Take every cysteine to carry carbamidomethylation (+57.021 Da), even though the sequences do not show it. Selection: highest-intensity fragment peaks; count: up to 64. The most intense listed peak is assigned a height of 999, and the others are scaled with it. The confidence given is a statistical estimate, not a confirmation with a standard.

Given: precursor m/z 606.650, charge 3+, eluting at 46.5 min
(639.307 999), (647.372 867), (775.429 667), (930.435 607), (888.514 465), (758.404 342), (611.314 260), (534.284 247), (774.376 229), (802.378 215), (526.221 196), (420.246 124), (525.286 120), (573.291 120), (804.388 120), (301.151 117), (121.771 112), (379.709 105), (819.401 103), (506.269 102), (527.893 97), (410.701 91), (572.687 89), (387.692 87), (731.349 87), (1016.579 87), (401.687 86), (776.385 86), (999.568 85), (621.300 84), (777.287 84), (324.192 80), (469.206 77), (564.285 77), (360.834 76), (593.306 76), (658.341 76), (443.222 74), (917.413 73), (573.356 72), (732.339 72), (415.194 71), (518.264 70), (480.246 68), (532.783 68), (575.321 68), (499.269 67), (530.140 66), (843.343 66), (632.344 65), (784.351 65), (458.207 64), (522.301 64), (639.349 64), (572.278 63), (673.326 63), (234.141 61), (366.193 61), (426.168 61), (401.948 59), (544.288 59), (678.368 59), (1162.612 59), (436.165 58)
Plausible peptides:
1. TEHTGLYQLQSNSVIK [0.90]
Mods: none; Molecular formula: C79H128N22O27; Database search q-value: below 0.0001; Measured neutral mass: 1816.928 Da; Order not shown by the fragments: T1-T4, S11-K16
Peaks accounted for: 301.151 [internal-NSV] | 324.192 [y6^2+] | 379.709 [y7-NH3^2+] | 401.687 [b7^2+] | 443.222 [internal-LQSN] | 469.206 [b4] | 526.221 [b5] | 611.314 [a6] | 621.300 [b6-H2O] | 639.307 [b6] | 647.372 [y6] | 758.404 [y7-NH3] | 774.376 [a7] | 775.429 [y7] | 784.351 [b7-H2O] | 802.378 [b7] | 888.514 [y8] | 930.435 [b8] | 1016.579 [y9] | 1162.612 [y10-NH3]

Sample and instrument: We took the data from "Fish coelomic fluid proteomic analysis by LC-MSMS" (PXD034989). Enzyme used for proteolysis: trypsin. What were the spectra measured on? timsTOF Pro.